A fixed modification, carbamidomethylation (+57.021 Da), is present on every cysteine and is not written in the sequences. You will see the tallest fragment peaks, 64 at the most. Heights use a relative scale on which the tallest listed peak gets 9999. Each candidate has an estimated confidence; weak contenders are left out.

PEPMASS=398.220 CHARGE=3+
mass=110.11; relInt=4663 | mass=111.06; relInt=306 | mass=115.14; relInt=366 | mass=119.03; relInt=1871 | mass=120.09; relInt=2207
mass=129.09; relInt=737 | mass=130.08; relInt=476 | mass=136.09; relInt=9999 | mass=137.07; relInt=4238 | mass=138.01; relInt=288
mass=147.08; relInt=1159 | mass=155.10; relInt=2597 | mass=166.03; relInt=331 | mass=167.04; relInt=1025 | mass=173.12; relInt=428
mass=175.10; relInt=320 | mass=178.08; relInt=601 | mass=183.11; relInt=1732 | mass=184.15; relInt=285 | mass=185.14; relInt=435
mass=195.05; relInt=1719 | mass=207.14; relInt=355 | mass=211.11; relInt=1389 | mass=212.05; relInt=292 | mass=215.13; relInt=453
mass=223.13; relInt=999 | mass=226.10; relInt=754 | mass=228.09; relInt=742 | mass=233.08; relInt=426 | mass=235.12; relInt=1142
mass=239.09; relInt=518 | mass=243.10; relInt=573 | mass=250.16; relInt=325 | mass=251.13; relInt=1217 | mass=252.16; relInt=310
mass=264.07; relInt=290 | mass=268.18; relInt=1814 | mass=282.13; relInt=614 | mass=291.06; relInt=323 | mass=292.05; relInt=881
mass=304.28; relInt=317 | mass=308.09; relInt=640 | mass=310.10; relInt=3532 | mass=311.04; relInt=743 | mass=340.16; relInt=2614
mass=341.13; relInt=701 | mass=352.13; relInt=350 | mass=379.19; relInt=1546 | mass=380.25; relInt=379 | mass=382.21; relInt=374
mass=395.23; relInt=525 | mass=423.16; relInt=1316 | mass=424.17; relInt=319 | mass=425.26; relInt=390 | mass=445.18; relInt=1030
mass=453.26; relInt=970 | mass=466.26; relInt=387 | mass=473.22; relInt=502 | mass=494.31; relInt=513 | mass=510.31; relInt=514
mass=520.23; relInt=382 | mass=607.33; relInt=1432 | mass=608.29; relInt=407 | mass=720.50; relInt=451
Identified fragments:
- 110.11: imm. H
- 136.09: imm. Y
- 155.10: y1
- 251.13: a2 or y2-NH3
- 268.18: y2
- 304.28: y5++
- 308.09: a3
- 379.19: y3-H2O
- 445.18: a4
- 473.22: b4
- 510.31: y4
- 607.33: y5
- 608.29: y5 M+1
- 720.50: y6
Proposed sequence: YDGHLPIEIK[Label:13C(6)15N(2)] (confidence 99%)
Formula: C49[13C]6H85N11[15N]2O16 | Intensity explained: 39% | Species: Homo sapiens | Measured neutral mass: 1191.638 Da | Order not fixed by the main ion series: Y1-H4, I7-E8

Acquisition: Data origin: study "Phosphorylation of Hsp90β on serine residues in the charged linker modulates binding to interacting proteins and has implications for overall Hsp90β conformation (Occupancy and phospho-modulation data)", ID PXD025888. Derived from Homo sapiens. The instrument used was Orbitrap Fusion. Fragment m/z values are accurate only to about 0.5.